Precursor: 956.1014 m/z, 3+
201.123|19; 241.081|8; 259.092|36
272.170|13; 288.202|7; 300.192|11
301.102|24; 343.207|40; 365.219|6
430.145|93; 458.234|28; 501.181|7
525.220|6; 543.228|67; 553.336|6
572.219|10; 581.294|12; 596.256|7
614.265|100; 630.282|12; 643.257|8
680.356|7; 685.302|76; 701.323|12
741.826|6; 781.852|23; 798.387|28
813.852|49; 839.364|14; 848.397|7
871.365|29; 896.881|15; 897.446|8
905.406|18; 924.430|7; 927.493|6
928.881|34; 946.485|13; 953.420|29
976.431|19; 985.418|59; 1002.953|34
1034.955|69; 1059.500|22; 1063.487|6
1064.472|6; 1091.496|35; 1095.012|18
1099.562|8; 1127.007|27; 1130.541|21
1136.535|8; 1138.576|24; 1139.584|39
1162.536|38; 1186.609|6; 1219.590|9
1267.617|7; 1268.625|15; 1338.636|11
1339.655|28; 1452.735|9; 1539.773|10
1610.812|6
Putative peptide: (carb)-QGAPGC(cam)ALVLDTMANSSSSAYGAYFER - 80%
Neutral mass: 2865.282 Da
Annotated peaks:
- 871.365: y16++
- 905.406: y7+
- 928.881: y17++
- 976.431: y8+
- 985.418: y18++
- 1034.955: y19++
- 1091.496: y20++
- 1127.007: y21++

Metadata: Organism: Homo sapiens. The sample: material: colon mucosal biopsy (sigmoid colon); clinical group: healthy; treatment: formalin-fixed paraffin-embedded; time: 0 min before stabilization; method: label-free nanoLC-MS/MS, Q Exactive Plus, positive HCD. Spectra were acquired by HCD fragmentation.